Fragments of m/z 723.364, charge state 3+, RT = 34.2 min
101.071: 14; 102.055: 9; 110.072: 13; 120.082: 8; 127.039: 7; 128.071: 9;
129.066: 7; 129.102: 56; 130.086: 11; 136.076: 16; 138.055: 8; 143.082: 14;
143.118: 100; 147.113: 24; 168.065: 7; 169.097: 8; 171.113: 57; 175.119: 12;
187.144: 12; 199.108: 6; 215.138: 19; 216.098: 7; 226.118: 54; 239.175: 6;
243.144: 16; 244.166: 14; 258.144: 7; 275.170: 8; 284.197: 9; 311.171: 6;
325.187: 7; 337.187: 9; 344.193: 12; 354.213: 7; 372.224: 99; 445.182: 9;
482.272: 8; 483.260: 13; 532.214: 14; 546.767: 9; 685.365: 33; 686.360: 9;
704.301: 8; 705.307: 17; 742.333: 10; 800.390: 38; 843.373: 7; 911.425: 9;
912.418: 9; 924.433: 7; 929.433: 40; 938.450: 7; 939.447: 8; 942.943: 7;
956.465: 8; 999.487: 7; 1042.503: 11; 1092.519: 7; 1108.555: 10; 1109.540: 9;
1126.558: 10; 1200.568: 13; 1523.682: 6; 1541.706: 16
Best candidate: AVITNKPEDGTLEDGQQPQK (0.99)
Modified residues: none; Elemental formula: C91H150N26O35; Calculated mass: 2167.0757 Da; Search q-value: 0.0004; Order taken from the database: A1-V2, T4-K6, P7-D9, G10-T11, G15-Q17
Ion assignments: 147.113 -> y1, 275.170 -> y2, 372.224 -> y3, 685.365 -> y6, 800.390 -> y7, 929.433 -> y8, 1042.503 -> y9, 1200.568 -> y11, 1541.706 -> y14, 942.943 -> y17²⁺, 999.487 -> y18²⁺, 171.113 -> b2, 284.197 -> b3, 1126.558 -> b11, 129.102 -> y1-H2O, 130.086 -> y1-NH3, 258.144 -> y2-NH3, 482.272 -> y4-H2O, 483.260 -> y4-NH3, 911.425 -> y8-H2O, 912.418 -> y8-NH3, 1523.682 -> y14-H2O, 354.213 -> b7-NH3²⁺, 1108.555 -> b11-H2O, 1109.540 -> b11-NH3, 938.450 -> b18-H2O²⁺, 143.118 -> a2, 187.144 -> int(IT-CO), 215.138 -> int(IT), 216.098 -> int(TN), 226.118 -> int(QP), 243.144 -> int(NK), 344.193 -> int(TNK), 101.071 -> immonium Q, 102.055 -> immonium E

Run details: The sample was prepared from Drosophila melanogaster. The proteins were cleaved with trypsin. How were the spectra acquired? On Q Exactive, using HCD.